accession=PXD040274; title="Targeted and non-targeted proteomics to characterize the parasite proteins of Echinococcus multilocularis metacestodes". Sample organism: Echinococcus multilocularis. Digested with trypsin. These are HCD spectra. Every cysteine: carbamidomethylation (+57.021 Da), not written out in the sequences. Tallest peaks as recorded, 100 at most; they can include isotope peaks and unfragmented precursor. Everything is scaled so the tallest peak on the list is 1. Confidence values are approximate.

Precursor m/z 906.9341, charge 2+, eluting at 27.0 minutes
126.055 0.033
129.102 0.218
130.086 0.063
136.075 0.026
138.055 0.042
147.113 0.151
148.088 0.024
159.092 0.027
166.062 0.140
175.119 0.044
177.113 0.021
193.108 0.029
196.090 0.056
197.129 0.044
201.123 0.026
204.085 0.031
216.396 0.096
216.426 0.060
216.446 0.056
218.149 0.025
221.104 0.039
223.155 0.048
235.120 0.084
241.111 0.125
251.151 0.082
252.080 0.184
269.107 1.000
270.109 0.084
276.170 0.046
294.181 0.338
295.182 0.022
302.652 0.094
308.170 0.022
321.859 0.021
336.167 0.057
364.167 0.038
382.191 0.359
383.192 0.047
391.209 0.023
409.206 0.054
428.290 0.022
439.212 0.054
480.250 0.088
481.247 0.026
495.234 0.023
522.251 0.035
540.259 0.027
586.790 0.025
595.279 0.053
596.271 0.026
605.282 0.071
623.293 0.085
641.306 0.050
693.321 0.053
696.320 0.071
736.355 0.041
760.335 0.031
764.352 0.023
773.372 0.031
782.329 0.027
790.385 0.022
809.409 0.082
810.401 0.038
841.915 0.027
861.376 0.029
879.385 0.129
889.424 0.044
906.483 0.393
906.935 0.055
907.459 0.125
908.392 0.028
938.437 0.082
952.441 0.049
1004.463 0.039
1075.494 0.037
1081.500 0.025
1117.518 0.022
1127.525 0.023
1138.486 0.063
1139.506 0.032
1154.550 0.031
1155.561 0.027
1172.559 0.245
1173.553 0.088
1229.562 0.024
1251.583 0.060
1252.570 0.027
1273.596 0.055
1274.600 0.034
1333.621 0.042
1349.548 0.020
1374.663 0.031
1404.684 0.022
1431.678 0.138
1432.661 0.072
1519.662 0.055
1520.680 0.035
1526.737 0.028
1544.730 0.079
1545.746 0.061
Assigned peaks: y1 +K 147.11, y2 +F 294.18, y3 +D 409.21, y4 +A 480.25, y5 +D 595.28, y6 +T 696.32, y7 +L 809.41, y8 +E 938.44, y9 +H 1075.49, y10 +P 1172.56, y10++ 586.79, y11 +T 1273.60, y12 +T 1374.66, y13 +G 1431.68, y14 +L 1544.73, b2 +MH 269.11, b3 +L 382.19, b4 +G 439.21, b5 +T 540.26, b6 +T 641.31, b9 +PHE 1004.46, b12 +LTD 1333.62, b13 +A 1404.68, b14 +D 1519.66, b14++ 760.34, y1-H2O 129.10, y1-NH3 130.09, y2-H2O 276.17, y10-H2O 1154.55, y14-H2O 1526.74, b5-H2O 522.25, b6-H2O 623.29, a2 241.11, p++ 906.94, internal-HL-CO 223.16, internal-PH 235.12, internal-HL 251.15, internal-HLG 308.17, internal-TPH 336.17, internal-PHELTD 693.32, b2 isotope 270.11, y2 isotope 295.18, b3 isotope 383.19, y10-H2O isotope 1155.56, y10 isotope 1173.55, y11 isotope 1274.60, y14 isotope 1545.75
Putative IDs:
#1 MHLGTTPHELTDADFK (0.99)
Modifications: none
Monoisotopic mass: 1811.8512 Da
Mass error: +1.3 ppm
Matched intensity: 63%
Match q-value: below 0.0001
From protein: vesicle-fusing ATPase (EmuJ_000486200, A0A068XZF4)
Position in protein: 305-320
Protein's organism: Echinococcus multilocularis
Precursor neutral mass: 1811.854 Da
Order not shown by the fragments: M1-H2